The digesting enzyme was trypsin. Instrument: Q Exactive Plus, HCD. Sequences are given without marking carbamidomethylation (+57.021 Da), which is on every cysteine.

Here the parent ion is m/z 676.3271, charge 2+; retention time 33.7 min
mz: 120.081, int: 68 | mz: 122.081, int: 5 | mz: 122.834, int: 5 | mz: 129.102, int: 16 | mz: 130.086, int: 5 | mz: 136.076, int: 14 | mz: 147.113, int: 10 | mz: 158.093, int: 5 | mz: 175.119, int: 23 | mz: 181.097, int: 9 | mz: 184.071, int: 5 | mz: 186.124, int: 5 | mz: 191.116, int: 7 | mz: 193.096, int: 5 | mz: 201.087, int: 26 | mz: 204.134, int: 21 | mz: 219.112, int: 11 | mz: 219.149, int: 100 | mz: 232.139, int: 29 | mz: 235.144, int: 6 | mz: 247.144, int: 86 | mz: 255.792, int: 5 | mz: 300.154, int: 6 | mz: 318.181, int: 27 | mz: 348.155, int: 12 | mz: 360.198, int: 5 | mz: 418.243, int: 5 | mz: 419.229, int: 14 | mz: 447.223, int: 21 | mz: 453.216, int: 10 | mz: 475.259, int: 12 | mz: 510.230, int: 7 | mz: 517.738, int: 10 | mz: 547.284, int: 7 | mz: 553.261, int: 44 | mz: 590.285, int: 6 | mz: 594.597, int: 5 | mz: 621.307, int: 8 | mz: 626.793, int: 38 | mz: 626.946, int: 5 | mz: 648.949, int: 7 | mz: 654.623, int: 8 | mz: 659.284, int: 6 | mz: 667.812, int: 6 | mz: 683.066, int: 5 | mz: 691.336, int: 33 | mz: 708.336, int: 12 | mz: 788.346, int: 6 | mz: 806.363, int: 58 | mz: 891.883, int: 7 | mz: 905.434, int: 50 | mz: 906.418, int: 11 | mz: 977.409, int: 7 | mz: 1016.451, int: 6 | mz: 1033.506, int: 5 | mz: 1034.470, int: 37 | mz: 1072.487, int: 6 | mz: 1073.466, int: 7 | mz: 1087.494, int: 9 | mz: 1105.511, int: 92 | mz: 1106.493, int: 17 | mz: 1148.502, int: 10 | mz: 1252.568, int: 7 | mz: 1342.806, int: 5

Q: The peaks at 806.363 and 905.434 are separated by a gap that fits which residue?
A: Difference 99.071, in line with valine (V) (residue mass 99.068).

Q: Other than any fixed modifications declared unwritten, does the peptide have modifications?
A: No, nothing to report.

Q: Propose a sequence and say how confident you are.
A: VFAEVDTDRDGK (0.99)

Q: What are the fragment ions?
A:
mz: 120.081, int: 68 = imm(F) | mz: 122.081, int: 5 = ? | mz: 122.834, int: 5 = ? | mz: 129.102, int: 16 = y1-18 | mz: 130.086, int: 5 = y1-17 | mz: 136.076, int: 14 = ? | mz: 147.113, int: 10 = y1 | mz: 158.093, int: 5 = ? | mz: 175.119, int: 23 = ? | mz: 181.097, int: 9 = ? | mz: 184.071, int: 5 = ? | mz: 186.124, int: 5 = y2-18 | mz: 191.116, int: 7 = FA-28 internal | mz: 193.096, int: 5 = ? | mz: 201.087, int: 26 = AE internal | mz: 204.134, int: 21 = y2 | mz: 219.112, int: 11 = FA internal | mz: 219.149, int: 100 = a2 | mz: 232.139, int: 29 = ? | mz: 235.144, int: 6 = ? | mz: 247.144, int: 86 = b2 | mz: 255.792, int: 5 = ? | mz: 300.154, int: 6 = AEV internal | mz: 318.181, int: 27 = b3 | mz: 348.155, int: 12 = FAE internal | mz: 360.198, int: 5 = ? | mz: 418.243, int: 5 = ? | mz: 419.229, int: 14 = a4 | mz: 447.223, int: 21 = b4 | mz: 453.216, int: 10 = y8^2 | mz: 475.259, int: 12 = y4 | mz: 510.230, int: 7 = ? | mz: 517.738, int: 10 = y9^2 | mz: 547.284, int: 7 = ? | mz: 553.261, int: 44 = y10^2 | mz: 590.285, int: 6 = y5 | mz: 594.597, int: 5 = ? | mz: 621.307, int: 8 = ? | mz: 626.793, int: 38 = y11^2 | mz: 626.946, int: 5 = ? | mz: 648.949, int: 7 = ? | mz: 654.623, int: 8 = ? | mz: 659.284, int: 6 = ? | mz: 667.812, int: 6 = parent-17^2 | mz: 683.066, int: 5 = ? | mz: 691.336, int: 33 = y6 | mz: 708.336, int: 12 = ? | mz: 788.346, int: 6 = y7-18 | mz: 806.363, int: 58 = y7 | mz: 891.883, int: 7 = ? | mz: 905.434, int: 50 = y8 | mz: 906.418, int: 11 = ? | mz: 977.409, int: 7 = ? | mz: 1016.451, int: 6 = b9-17 | mz: 1033.506, int: 5 = b9 | mz: 1034.470, int: 37 = y9 | mz: 1072.487, int: 6 = ? | mz: 1073.466, int: 7 = ? | mz: 1087.494, int: 9 = y10-18 | mz: 1105.511, int: 92 = y10 | mz: 1106.493, int: 17 = ? | mz: 1148.502, int: 10 = b10 | mz: 1252.568, int: 7 = y11 | mz: 1342.806, int: 5 = ?

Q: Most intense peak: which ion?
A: The peak at m/z 219.149 comes from a2, that is, the first 2 residues (VF), charge 1+, minus CO.